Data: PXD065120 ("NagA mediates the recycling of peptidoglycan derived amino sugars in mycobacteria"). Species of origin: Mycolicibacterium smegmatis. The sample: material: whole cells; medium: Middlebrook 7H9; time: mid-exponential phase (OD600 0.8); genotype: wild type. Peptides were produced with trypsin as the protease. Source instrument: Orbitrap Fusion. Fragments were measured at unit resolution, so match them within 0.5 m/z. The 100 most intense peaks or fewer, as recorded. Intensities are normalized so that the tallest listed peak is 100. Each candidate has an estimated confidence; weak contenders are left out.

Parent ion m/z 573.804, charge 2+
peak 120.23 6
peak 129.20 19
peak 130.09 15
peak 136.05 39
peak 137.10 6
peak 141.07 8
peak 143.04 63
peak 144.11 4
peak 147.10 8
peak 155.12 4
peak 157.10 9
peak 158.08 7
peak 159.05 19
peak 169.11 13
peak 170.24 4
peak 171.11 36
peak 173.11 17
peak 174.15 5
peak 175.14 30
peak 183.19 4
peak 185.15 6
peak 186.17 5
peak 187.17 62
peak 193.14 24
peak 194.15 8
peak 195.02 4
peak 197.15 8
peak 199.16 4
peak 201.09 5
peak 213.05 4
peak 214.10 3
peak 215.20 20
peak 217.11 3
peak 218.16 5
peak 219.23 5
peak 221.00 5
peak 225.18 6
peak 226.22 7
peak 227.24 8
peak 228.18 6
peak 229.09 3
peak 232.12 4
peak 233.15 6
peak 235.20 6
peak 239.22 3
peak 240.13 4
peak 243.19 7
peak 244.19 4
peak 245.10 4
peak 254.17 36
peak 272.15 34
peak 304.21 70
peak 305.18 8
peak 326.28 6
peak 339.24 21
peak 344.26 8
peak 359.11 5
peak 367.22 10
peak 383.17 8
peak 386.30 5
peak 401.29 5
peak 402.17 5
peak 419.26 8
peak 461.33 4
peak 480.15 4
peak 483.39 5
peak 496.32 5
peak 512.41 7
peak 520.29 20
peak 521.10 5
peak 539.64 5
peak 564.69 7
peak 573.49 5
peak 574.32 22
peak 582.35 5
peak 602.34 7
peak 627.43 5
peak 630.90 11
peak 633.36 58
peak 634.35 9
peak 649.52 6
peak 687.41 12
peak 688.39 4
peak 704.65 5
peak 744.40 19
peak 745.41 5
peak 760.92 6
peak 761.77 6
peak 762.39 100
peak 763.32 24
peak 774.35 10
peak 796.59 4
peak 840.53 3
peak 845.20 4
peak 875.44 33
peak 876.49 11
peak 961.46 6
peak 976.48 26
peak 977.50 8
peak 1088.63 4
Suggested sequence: GLTIELTDER [0.99]
Chemical formula: C48H83N13O19
Theoretical neutral mass: 1145.5928 Da
Explained intensity: 50%
Bonds covered: 8 of 9
Interpreted peaks:
762.39 → y6
304.21 → y2
143.04 → a2
633.36 → y5
254.17 → b3-H2O
171.11 → b2
272.15 → b3
875.44 → y7
175.14 → y1
976.48 → y8
763.32 → y6 M+1
520.29 → y4
744.40 → y6-H2O
876.49 → y7 M+1
367.22 → b4-H2O
157.10 → y1-H2O
634.35 → y5 M+1
977.50 → y8 M+1
419.26 → y3
521.10 → y4 M+1
627.43 → b6
402.17 → y3-NH3
496.32 → b5-H2O
401.29 → y3-H2O